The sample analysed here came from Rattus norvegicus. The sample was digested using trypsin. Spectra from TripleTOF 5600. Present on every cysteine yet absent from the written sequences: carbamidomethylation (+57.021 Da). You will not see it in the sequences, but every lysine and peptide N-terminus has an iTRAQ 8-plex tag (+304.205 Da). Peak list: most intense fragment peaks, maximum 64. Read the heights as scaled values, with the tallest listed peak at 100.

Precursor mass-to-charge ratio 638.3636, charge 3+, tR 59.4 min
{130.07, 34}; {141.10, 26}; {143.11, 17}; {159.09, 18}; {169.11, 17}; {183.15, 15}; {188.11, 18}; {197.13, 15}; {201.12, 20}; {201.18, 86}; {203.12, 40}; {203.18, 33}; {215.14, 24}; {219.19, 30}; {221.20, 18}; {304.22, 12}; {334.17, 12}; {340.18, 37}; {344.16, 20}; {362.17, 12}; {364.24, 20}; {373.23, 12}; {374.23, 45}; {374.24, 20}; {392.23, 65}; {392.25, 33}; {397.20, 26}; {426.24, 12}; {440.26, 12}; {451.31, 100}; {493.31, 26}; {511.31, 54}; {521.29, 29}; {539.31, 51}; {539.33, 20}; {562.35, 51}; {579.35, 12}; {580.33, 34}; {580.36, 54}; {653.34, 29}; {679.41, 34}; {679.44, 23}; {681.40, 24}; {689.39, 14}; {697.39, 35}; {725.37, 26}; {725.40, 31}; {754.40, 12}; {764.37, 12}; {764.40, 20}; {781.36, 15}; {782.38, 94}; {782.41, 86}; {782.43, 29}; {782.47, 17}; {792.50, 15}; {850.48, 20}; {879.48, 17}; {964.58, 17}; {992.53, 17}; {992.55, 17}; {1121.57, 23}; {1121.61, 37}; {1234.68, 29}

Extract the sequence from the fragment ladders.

For precursor m/z 638.3636 and charge 3+: neutral mass 1912.069 Da.

Starting from water plus a proton (19.018), the y series reads from the C-terminus:
y1 451.31: +432.29 = K(+304.21)
y2 580.36: +129.05 = E
y3 679.44: +99.08 = V
Gap between the last y ion and the whole peptide (MH+): 1233.64 = a stretch that the mass alone does not identify

Here is the b series, read from the N-terminus and starting from a proton (1.007):
b1 392.25: +391.24 = S with the terminal +304.21
b2 539.31: +147.06 = F
b3 725.40: +186.09 = W
b4 782.41: +57.01 = G
b5 879.48: +97.07 = P
b6 992.55: +113.07 = L/I
b7 1121.61: +129.06 = E
b8 1234.68: +113.07 = L/I
Last b ion to whole peptide (MH+, less water): 660.39 = a stretch that the mass alone does not identify

For the matched peptide, SFWGPLELVEK, the calculated mass is 1912.092 Da. Note that the steps do not separate L from I.

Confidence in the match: 0.99
Ion assignments: 159.09 -> imm. W, 364.24 -> a1+, 392.25 -> b1+, 451.31 -> y1+, 511.31 -> a2+, 521.29 -> b2-H2O+, 539.31 -> b2+, 562.35 -> y2-H2O+, 580.36 -> y2+, 679.44 -> y3+, 697.39 -> a3+, 725.40 -> b3+, 764.40 -> b4-H2O+, 782.41 -> b4+, 879.48 -> b5+, 992.55 -> b6+, 1121.61 -> b7+, 1234.68 -> b8+